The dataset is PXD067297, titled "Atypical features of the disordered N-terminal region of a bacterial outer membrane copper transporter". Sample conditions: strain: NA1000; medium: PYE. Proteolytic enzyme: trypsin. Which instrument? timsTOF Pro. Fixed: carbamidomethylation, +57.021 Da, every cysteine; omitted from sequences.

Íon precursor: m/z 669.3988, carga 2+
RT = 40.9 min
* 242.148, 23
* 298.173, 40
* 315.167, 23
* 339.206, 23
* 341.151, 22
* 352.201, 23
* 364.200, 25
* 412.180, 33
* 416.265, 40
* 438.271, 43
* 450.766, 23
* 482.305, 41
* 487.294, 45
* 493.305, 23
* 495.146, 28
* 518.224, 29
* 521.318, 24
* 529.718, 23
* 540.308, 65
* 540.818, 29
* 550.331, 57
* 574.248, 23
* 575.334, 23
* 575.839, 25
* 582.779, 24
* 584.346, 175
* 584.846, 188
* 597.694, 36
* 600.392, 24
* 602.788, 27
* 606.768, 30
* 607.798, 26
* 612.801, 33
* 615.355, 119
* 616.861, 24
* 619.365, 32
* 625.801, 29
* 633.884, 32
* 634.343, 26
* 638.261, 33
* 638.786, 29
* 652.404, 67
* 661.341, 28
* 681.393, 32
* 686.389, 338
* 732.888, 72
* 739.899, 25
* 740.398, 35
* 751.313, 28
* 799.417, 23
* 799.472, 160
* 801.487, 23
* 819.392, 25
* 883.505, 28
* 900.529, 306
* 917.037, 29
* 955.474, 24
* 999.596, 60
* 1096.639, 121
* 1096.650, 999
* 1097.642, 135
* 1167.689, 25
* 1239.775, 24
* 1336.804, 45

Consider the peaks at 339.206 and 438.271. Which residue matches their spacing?
A gap of 99.065 fits valine (V), residue mass 99.068.

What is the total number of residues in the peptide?
The peptide has 13 residues.

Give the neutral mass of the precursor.
Take the m/z, subtract 1.00728, multiply what remains by 2, and you get 1336.783 Da.

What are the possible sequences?
AVAPVTLAQALQR (very high, 99%)

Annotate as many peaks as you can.
242.15 is b3, 339.21 is b4, 416.27 is y3, 438.27 is b5, 450.77 is y8 2+, 487.29 is y4, 521.32 is b6-H2O, 540.31 is y10-NH3 2+, 575.33 is y11-H2O 2+, 575.84 is y11-NH3 2+, 584.35 is y11 2+, 584.85 is y11 2+ M+1, 615.36 is y5, 633.88 is y12 2+, 652.40 is b7, 686.39 is y6, 799.47 is y7, 883.51 is y8-NH3, 900.53 is y8, 999.60 is y9, 1096.65 is y10, 1167.69 is y11

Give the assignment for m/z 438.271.
The m/z 438.271 peak is b5, meaning the first 5 residues (AVAPV), charge 1+.